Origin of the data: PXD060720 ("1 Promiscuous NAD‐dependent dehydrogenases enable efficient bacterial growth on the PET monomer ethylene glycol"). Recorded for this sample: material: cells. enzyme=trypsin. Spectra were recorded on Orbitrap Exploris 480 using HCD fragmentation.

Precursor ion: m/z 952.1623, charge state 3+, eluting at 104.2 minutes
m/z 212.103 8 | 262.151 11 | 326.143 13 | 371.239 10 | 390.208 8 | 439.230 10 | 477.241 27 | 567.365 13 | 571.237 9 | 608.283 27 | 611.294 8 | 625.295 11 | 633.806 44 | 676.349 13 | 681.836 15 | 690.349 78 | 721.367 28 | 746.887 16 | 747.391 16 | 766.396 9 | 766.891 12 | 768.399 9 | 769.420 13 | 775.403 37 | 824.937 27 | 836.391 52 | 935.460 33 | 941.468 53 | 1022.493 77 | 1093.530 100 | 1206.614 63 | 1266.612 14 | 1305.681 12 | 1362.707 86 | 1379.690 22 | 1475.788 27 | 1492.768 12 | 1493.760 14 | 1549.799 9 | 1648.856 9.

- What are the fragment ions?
  262.151 = y2; 390.208 = y3; 477.241 = y4; 608.283 = y5; 721.367 = y6; 836.391 = y7; 935.460 = y8; 1022.493 = y9; 1093.530 = y10; 1206.614 = y11; 1305.681 = y12; 1362.707 = y13; 1475.788 = y14; 371.239 = b3; 567.365 = b5; 769.420 = b7; 941.468 = b9; 1266.612 = b12; 633.806 = b12^2+; 1379.690 = b13; 690.349 = b13^2+; 1492.768 = b14; 746.887 = b14^2+; 1549.799 = b15; 775.403 = b15^2+; 1648.856 = b16; 824.937 = b16^2+; 625.295 = b12-NH3^2+; 681.836 = b13-NH3^2+; 766.396 = b15-H2O^2+; 766.891 = b15-NH3^2+; 212.103 = int PN; 326.143 = int PNN; 439.230 = int PNNL; 571.237 = int PVSDGD; 747.391 = b14^2+ iso1; 1493.760 = b14 iso1

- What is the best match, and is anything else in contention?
    TRLPVSDGDPNNLIGVIASVDLMSQSR (secure)

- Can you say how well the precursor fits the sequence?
  By calculation the m/z is 952.1624, which means an error of -0.1 ppm.

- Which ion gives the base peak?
  What appears at m/z 1093.530 is y10, namely the last 10 residues (ASVDLMSQSR), charge 1+.